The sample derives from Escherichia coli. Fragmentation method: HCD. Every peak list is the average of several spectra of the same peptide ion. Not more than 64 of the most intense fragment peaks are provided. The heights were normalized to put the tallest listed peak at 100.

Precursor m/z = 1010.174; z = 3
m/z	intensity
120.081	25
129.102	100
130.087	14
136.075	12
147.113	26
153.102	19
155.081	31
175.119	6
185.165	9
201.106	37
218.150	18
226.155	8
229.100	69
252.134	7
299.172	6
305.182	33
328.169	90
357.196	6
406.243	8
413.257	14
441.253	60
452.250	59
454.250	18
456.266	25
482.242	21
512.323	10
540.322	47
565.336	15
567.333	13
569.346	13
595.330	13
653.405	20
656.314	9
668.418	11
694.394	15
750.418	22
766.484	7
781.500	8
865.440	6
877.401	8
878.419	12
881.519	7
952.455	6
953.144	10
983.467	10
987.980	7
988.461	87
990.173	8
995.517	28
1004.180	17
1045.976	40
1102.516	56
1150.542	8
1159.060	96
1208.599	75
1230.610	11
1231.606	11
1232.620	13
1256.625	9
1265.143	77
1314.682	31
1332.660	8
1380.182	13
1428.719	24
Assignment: KPM(co2)VLVILDGYGYREEQQDNAIFSAK
Certainty: 99%
Calculated monoisotopic mass: 3027.5012 Da | Share of listed intensity explained: 56% | Cleavages seen: 16 of 25 | Protein: 2,3-bisphosphoglycerate-independent phosphoglycerate mutase (gpmI, P37689) | Position in protein: 6-31 | Order not fixed by the main ion series: K1-P2, G10-Y11, G12-Q18, N20-A21
Assigned peaks: 120.081 is F immonium; 129.102 is y1-H2O; 130.087 is y1-NH3; 136.075 is Y immonium; 147.113 is y1; 218.150 is y2; 226.155 is b2; 299.172 is int. NAI; 305.182 is y3; 452.250 is y4; 482.242 is b4-H2O; 565.336 is y5; 595.330 is b5-H2O; 694.394 is b6-H2O; 750.418 is y7; 865.440 is y8; 878.419 is y15²⁺; 988.461 is y17²⁺; 1004.180 is p-H2O³⁺; 1045.976 is y18²⁺; 1102.516 is y19²⁺; 1150.542 is y20-NH3²⁺; 1159.060 is y20²⁺; 1208.599 is y21²⁺; 1265.143 is y22²⁺; 1314.682 is y23²⁺